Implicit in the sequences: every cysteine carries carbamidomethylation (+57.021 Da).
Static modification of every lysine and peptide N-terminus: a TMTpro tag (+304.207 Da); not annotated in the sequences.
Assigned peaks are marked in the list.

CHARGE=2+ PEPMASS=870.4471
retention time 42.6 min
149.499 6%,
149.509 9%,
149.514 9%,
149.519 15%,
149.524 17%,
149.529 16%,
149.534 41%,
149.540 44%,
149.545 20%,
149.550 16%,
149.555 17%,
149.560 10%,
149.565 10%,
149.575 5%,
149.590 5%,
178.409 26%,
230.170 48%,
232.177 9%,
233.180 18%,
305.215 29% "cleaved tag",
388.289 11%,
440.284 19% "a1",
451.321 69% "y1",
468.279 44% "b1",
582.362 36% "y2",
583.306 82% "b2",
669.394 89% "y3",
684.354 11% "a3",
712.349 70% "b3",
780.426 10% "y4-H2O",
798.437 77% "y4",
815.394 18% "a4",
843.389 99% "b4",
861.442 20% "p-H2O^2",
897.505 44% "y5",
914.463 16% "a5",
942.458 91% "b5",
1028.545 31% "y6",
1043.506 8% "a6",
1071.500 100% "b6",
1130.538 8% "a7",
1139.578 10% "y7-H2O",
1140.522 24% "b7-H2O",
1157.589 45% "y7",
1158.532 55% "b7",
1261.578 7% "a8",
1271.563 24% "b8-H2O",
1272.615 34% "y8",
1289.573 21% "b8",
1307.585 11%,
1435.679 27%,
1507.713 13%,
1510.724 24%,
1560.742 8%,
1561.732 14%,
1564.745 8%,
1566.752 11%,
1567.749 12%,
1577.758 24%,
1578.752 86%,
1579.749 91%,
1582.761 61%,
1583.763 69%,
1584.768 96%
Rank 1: YDEMVESMK
Probability: 0.99
Competing matches: none
Elemental formula: C63[13C]14H124N12[15N]4O24S2
Error: +1.7 ppm
Share of listed intensity explained: 57%
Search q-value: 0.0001
Source protein: 14-3-3 protein epsilon (YWHAE, P62258)

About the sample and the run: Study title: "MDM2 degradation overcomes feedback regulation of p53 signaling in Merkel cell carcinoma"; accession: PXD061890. Sample origin: Homo sapiens. Peptides were produced with trypsin as the protease. Precursors were fragmented using HCD; instrument: Orbitrap Fusion Lumos.